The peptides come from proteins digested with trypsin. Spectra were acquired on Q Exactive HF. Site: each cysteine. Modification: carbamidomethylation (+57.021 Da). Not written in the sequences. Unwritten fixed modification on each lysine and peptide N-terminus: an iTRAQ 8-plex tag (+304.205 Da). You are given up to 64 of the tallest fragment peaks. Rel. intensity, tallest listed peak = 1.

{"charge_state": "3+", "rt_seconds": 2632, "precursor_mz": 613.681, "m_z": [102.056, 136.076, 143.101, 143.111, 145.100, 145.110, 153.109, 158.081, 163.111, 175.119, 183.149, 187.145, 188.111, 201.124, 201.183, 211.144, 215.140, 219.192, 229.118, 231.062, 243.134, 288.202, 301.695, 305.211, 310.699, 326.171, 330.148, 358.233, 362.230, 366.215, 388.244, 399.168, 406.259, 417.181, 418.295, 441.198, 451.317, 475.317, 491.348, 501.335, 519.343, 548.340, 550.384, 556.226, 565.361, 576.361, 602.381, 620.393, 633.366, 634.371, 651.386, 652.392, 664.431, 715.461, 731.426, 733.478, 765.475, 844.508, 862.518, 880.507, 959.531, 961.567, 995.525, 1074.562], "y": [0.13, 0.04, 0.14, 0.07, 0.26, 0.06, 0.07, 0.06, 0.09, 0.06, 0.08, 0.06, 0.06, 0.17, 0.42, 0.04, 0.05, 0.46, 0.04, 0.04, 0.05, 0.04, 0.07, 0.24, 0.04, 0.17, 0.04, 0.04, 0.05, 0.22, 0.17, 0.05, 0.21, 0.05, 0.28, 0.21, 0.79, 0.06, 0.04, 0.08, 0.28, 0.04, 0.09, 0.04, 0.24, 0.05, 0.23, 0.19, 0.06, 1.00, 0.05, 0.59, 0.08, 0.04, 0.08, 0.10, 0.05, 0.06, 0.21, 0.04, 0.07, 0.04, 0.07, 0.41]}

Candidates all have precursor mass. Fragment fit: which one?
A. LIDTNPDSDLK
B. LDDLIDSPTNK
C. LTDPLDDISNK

Best fit: C
Count the b and y ions that match: 2 for A, 3 for B and 13 for C.

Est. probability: 99%
Assigned peaks: internal PL-CO = 183.149 | internal IS = 201.124 | internal PL = 211.144 | internal LD = 229.118 | internal DD = 231.062 | tag ion = 305.211 | internal DPL = 326.171 | b1+ = 418.295 | internal DPLD = 441.198 | y1+ = 451.317 | a2+ = 491.348 | b2-H2O+ = 501.335 | b2+ = 519.343 | y2-NH3+ = 548.340 | y2+ = 565.361 | b3+ = 634.371 | y3+ = 652.392 | b4+ = 731.426 | y4+ = 765.475 | b5+ = 844.508 | y5+ = 880.507 | b6+ = 959.531 | y6+ = 995.525 | b7+ = 1074.562